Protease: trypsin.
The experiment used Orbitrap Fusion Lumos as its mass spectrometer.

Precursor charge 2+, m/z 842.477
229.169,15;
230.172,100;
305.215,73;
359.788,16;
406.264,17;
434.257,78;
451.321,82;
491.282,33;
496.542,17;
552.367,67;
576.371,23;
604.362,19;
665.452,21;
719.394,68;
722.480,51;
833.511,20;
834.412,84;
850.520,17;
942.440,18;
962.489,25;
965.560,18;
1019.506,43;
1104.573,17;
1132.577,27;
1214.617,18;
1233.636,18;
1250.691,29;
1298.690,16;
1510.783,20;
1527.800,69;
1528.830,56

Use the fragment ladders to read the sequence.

With m/z 842.477 and charge 2+, the precursor has a neutral mass of 1682.939 Da.

y-ion ladder, read starting at the C-terminus, from H2O plus a proton (19.018):
y1 451.321: +432.303 = K(+304.21)
y2 552.367: +101.046 = T
y3 665.452: +113.085 = L/I
y4 722.480: +57.028 = G
y5 850.520: +128.040 = Q
y6 965.560: +115.040 = D
y? 1250.691: +285.131 = tentatively E + R, or V + W, order unknown
From: last y ion; to: whole peptide (MH+); difference: 433.26 = E with the terminal +304.21

b series, read from the N-terminus, starting from a proton (1.007):
b1 434.257: +433.250 = E with the terminal +304.21
b2 491.282: +57.025 = G
b3 604.362: +113.080 = L/I
b4 719.394: +115.032 = D
b5 834.412: +115.018 = D
b6 962.489: +128.077 = Q
b7 1019.506: +57.017 = G
b8 1132.577: +113.071 = L/I
b9 1233.636: +101.059 = T
Delta (MH+ - H2O - last b): 432.30 = K(+304.21)

Result: (tmtpro)-EGLDDQGLTK(tmtpro), 1682.934 Da (calculated). The masses do not tell L from I, so that choice is not read from the ladders.

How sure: 99%
Assignments: 305.22: tag ion; 406.26: a(1); 434.26: b(1); 451.32: y(1); 491.28: b(2); 552.37: y(2); 576.37: a(3); 604.36: b(3); 665.45: y(3); 719.39: b(4); 722.48: y(4); 833.51: y(5)-17; 834.41: b(5); 850.52: y(5); 962.49: b(6); 965.56: y(6); 1019.51: b(7); 1132.58: b(8); 1233.64: b(9); 1250.69: y(9)